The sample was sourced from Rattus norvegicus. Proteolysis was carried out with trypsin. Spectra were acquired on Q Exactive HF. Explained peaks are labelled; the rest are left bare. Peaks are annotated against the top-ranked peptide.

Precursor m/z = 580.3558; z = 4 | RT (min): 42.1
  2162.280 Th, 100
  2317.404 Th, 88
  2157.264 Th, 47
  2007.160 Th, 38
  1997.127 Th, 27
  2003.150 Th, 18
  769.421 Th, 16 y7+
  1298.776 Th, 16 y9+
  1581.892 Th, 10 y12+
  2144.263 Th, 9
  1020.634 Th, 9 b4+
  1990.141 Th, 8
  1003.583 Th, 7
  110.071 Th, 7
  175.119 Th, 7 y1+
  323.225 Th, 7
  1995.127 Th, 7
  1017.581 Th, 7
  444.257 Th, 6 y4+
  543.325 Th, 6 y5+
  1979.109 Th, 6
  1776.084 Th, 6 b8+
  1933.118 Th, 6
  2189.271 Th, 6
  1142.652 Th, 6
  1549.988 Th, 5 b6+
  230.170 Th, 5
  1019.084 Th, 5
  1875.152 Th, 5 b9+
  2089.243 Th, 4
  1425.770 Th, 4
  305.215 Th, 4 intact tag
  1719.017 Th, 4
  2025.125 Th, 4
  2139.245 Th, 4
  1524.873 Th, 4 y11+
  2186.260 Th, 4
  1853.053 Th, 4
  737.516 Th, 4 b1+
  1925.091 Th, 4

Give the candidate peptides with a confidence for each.
- (tmtpro)-K(tmtpro)GPEPK(tmtpro)PEVPATR - 99%